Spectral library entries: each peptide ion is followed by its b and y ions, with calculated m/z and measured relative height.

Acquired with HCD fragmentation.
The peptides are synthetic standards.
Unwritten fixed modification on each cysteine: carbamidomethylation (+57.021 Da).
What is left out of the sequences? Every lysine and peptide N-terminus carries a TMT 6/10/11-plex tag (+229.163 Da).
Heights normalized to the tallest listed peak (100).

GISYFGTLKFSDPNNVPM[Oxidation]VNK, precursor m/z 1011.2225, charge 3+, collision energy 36
moz 1774.978; rel_int 5; ann b12,
moz 1257.682; rel_int 9; ann y9,
moz 1100.096; rel_int 16; ann b16^2,
moz 1068.593; rel_int 5; ann b8,
moz 1050.562; rel_int 26; ann b15^2,
moz 993.540; rel_int 14; ann b14^2,
moz 955.509; rel_int 9; ann b7,
moz 932.544; rel_int 2; ann y6,
moz 887.993; rel_int 100; ann b12^2,
moz 854.461; rel_int 5; ann b6,
moz 833.475; rel_int 23; ann y5,
moz 830.479; rel_int 7; ann b11^2,
moz 797.440; rel_int 7; ann b5,
moz 786.963; rel_int 7; ann b10^2,
moz 713.429; rel_int 14; ann b9^2,
moz 650.371; rel_int 7; ann b4,
moz 589.387; rel_int 9; ann y3,
moz 490.319; rel_int 16; ann y2,
moz 487.308; rel_int 9; ann b3,
moz 417.241; rel_int 5; ann y5^2,
moz 400.276; rel_int 14; ann b2,
moz 376.276; rel_int 33; ann y1,
moz 287.192; rel_int 12; ann b1

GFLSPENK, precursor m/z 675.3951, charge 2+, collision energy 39
moz 1063.599; rel_int 4; ann y7,
moz 974.514; rel_int 5; ann b7,
moz 916.530; rel_int 8; ann y6,
moz 860.472; rel_int 9; ann b6,
moz 803.446; rel_int 28; ann y5,
moz 731.429; rel_int 1; ann b5,
moz 716.414; rel_int 67; ann y4,
moz 634.376; rel_int 49; ann b4,
moz 619.361; rel_int 9; ann y3,
moz 547.344; rel_int 57; ann b3,
moz 490.319; rel_int 35; ann y2,
moz 434.260; rel_int 100; ann b2,
moz 376.276; rel_int 27; ann y1,
moz 358.711; rel_int 1; ann y4^2,
moz 287.192; rel_int 67; ann b1

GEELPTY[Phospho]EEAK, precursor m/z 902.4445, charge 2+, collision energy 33
moz 1428.613; rel_int 7; ann b10,
moz 1388.655; rel_int 2; ann y9,
moz 1357.576; rel_int 9; ann b9,
moz 1259.612; rel_int 17; ann y8,
moz 1228.534; rel_int 5; ann b8,
moz 1146.528; rel_int 67; ann y7,
moz 1099.491; rel_int 3; ann b7,
moz 1049.475; rel_int 4; ann y6,
moz 948.428; rel_int 5; ann y5,
moz 856.461; rel_int 6; ann b6,
moz 755.414; rel_int 2; ann b5,
moz 705.398; rel_int 8; ann y4,
moz 658.361; rel_int 100; ann b4,
moz 576.355; rel_int 14; ann y3,
moz 573.768; rel_int 7; ann y7^2,
moz 545.277; rel_int 85; ann b3,
moz 447.313; rel_int 32; ann y2,
moz 416.234; rel_int 25; ann b2,
moz 376.276; rel_int 34; ann y1,
moz 287.192; rel_int 9; ann b1

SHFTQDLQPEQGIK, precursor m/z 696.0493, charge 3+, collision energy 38
moz 1186.605; rel_int 6; ann b8,
moz 1058.547; rel_int 6; ann b7,
moz 945.463; rel_int 26; ann b6,
moz 900.535; rel_int 41; ann y6,
moz 830.436; rel_int 4; ann b5,
moz 803.482; rel_int 11; ann y5,
moz 702.377; rel_int 12; ann b4,
moz 674.440; rel_int 21; ann y4,
moz 601.330; rel_int 18; ann b3,
moz 593.806; rel_int 2; ann b8^2,
moz 546.381; rel_int 37; ann y3,
moz 529.777; rel_int 6; ann b7^2,
moz 489.360; rel_int 9; ann y2,
moz 473.235; rel_int 100; ann b6^2,
moz 454.261; rel_int 30; ann b2,
moz 450.771; rel_int 7; ann y6^2,
moz 415.722; rel_int 8; ann b5^2,
moz 376.276; rel_int 57; ann y1,
moz 351.692; rel_int 14; ann b4^2,
moz 317.202; rel_int 6; ann b1,
moz 301.168; rel_int 5; ann b3^2,
moz 227.634; rel_int 3; ann b2^2

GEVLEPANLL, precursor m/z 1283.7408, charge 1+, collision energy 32
moz 1152.646; rel_int 8; ann b9,
moz 1039.562; rel_int 15; ann b8,
moz 925.519; rel_int 9; ann b7,
moz 854.482; rel_int 7; ann b6,
moz 757.429; rel_int 100; ann b5,
moz 656.361; rel_int 1; ann y6,
moz 628.387; rel_int 44; ann b4,
moz 527.319; rel_int 9; ann y5,
moz 515.303; rel_int 32; ann b3,
moz 416.234; rel_int 22; ann b2,
moz 287.192; rel_int 2; ann b1

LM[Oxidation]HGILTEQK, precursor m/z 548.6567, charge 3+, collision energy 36
moz 1017.614; rel_int 2; ann y7,
moz 960.593; rel_int 3; ann y6,
moz 910.538; rel_int 1; ann b6,
moz 847.509; rel_int 23; ann y5,
moz 797.454; rel_int 6; ann b5,
moz 734.425; rel_int 42; ann y4,
moz 684.370; rel_int 11; ann b4,
moz 633.377; rel_int 24; ann y3,
moz 627.349; rel_int 6; ann b3,
moz 504.334; rel_int 30; ann y2,
moz 490.290; rel_int 11; ann b2,
moz 455.773; rel_int 6; ann b6^2,
moz 399.231; rel_int 24; ann b5^2,
moz 376.276; rel_int 22; ann y1,
moz 343.254; rel_int 4; ann b1,
moz 342.689; rel_int 100; ann b4^2,
moz 314.178; rel_int 38; ann b3^2

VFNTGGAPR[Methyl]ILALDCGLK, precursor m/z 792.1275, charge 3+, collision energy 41
moz 1231.728; rel_int 9; ann y9,
moz 1118.644; rel_int 21; ann y8,
moz 1023.572; rel_int 20; ann y17^2,
moz 1005.560; rel_int 22; ann y7,
moz 950.038; rel_int 8; ann y16^2,
moz 934.523; rel_int 22; ann y6,
moz 876.478; rel_int 71; ann b7,
moz 842.492; rel_int 10; ann y14^2,
moz 834.985; rel_int 24; ann b14^2,
moz 821.439; rel_int 41; ann y5,
moz 805.441; rel_int 49; ann b6,
moz 777.472; rel_int 10; ann b13^2,
moz 749.952; rel_int 7; ann y11^2,
moz 748.419; rel_int 11; ann b5,
moz 706.412; rel_int 89; ann y4,
moz 691.398; rel_int 16; ann b4,
moz 685.411; rel_int 21; ann b11^2,
moz 590.350; rel_int 29; ann b3,
moz 572.327; rel_int 8; ann b9^2,
moz 546.381; rel_int 29; ann y3,
moz 489.360; rel_int 18; ann y2,
moz 476.307; rel_int 33; ann b2,
moz 376.276; rel_int 98; ann y1,
moz 329.239; rel_int 100; ann b1

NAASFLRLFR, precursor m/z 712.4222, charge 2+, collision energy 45
moz 851.525; rel_int 6; ann y6,
moz 833.472; rel_int 38; ann b6,
moz 720.388; rel_int 74; ann b5,
moz 625.366; rel_int 5; ann b9^2,
moz 573.319; rel_int 86; ann b4,
moz 495.290; rel_int 20; ann b7^2,
moz 486.287; rel_int 54; ann b3,
moz 435.271; rel_int 29; ann y3,
moz 415.250; rel_int 63; ann b2,
moz 344.213; rel_int 87; ann b1,
moz 322.187; rel_int 15; ann y2,
moz 175.119; rel_int 100; ann y1

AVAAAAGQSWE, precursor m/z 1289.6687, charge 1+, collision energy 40
moz 869.504; rel_int 2; ann b8,
moz 741.446; rel_int 6; ann b7,
moz 684.424; rel_int 12; ann b6,
moz 613.387; rel_int 38; ann b5,
moz 542.350; rel_int 82; ann b4,
moz 471.313; rel_int 100; ann b3,
moz 400.276; rel_int 85; ann b2,
moz 334.140; rel_int 2; ann y2,
moz 301.207; rel_int 95; ann b1

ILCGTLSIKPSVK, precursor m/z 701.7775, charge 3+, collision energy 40
moz 1487.956; rel_int 2; ann y10,
moz 1444.896; rel_int 2; ann b9,
moz 1329.887; rel_int 2; ann y8,
moz 1216.803; rel_int 8; ann y7,
moz 1129.771; rel_int 3; ann y6,
moz 1087.638; rel_int 8; ann b8,
moz 1016.687; rel_int 13; ann y5,
moz 887.522; rel_int 14; ann b6,
moz 881.039; rel_int 16; ann y12^2,
moz 864.528; rel_int 2; ann b12^2,
moz 824.497; rel_int 12; ann y11^2,
moz 814.994; rel_int 4; ann b11^2,
moz 774.438; rel_int 19; ann b5,
moz 744.482; rel_int 8; ann y10^2,
moz 722.952; rel_int 25; ann b9^2,
moz 715.971; rel_int 2; ann y9^2,
moz 673.390; rel_int 9; ann b4,
moz 665.447; rel_int 4; ann y8^2,
moz 659.429; rel_int 100; ann y4,
moz 616.369; rel_int 14; ann b3,
moz 608.905; rel_int 10; ann y7^2,
moz 565.389; rel_int 6; ann y6^2,
moz 562.376; rel_int 10; ann y3,
moz 508.847; rel_int 15; ann y5^2,
moz 475.344; rel_int 11; ann y2,
moz 456.338; rel_int 23; ann b2,
moz 376.276; rel_int 31; ann y1,
moz 343.254; rel_int 47; ann b1